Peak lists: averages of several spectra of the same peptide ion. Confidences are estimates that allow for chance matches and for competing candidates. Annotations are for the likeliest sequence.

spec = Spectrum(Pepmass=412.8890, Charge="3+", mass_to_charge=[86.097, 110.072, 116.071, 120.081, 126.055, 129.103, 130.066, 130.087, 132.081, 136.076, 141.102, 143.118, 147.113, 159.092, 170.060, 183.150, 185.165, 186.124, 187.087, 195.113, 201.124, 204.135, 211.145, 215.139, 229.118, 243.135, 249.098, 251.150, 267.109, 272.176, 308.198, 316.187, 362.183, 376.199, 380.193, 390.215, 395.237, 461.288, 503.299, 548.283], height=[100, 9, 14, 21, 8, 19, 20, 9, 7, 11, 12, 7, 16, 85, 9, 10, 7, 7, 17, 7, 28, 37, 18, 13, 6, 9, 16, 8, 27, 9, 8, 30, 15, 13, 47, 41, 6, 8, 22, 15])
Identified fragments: 147.113 y1; 204.135 y2; 390.215 y3; 503.299 y4; 267.109 b2; 380.193 b3; 548.283 b5; 129.103 y1-H2O; 130.087 y1-NH3; 186.124 y2-H2O; 249.098 b2-H2O; 362.183 b3-H2O; 183.150 int LP-CO; 211.145 int LP; 251.150 int HL; 86.097 L/I immonium; 110.072 H immonium; 159.092 W immonium
Potential peptides: {"EHLPAWLWGK": "99%"}
Modifications: none | Chemical formula: C61H85N15O13 | Theoretical neutral mass: 1235.6451 Da | Residues whose order the peaks leave open: E1-H2, P4-A5

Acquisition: This sample is of Escherichia coli origin. The data were collected using HCD fragmentation.